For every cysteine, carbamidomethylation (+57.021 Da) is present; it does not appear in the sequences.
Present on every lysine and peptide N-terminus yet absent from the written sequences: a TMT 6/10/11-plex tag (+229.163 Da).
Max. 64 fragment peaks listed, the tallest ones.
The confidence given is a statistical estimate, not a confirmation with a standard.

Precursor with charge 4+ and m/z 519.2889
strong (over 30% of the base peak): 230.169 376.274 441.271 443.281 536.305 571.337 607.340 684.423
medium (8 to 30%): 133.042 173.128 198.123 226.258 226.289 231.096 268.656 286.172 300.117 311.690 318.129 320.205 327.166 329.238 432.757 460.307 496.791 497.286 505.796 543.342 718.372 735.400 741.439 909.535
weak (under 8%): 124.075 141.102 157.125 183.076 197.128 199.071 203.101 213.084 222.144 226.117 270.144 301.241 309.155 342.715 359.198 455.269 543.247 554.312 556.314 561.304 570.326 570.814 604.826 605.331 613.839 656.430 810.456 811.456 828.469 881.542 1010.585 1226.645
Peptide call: VNQIGSVT(-h2o)ESIQACK
Conf.: 35%
Not ruled out: VNQIGS(-h2o)VTESLQACK (prob. 30%); VNQIGS(-h2o)VTESIQACK (prob. 15%); VNQIGSVTES(-h2o)IQACK (prob. 5%)
Measured neutral mass: 2073.126 Da
Peak assignments, assuming the first: y1 = 376.274 | y2 = 536.305 | y2++ = 268.656 | y3 = 607.340 | y4 = 735.400 | b1 = 329.238 | b2 = 443.281 | b3 = 571.337 | b4 = 684.423 | b5 = 741.439 | b6 = 828.469 | b8 = 1010.585 | b10 = 1226.645 | y4-NH3 = 718.372 | b3-NH3 = 554.312 | b6-H2O = 810.456 | b6-NH3 = 811.456 | b7-H2O = 909.535 | a1 = 301.241 | a3 = 543.342 | a4 = 656.430 | internal T(-h2o)E = 213.084 | internal SVT(-h2o) = 270.144 | internal T(-h2o)ES = 300.117 | internal GSVT(-h2o) = 327.166 | imm. C(cam) = 133.042 | cleaved tag = 230.169

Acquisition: The sample originates from Homo sapiens. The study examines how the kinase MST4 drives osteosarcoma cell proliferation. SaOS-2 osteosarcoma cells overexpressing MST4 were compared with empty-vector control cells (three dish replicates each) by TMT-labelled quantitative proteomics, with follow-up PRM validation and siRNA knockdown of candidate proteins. Experimental condition: strain: SaOS-2; material: osteosarcoma cells; tmt mix: MST4 overexpression and empty vector control, three replicates each. The protein sample was treated with trypsin for digestion. These are HCD spectra acquired on Orbitrap Fusion.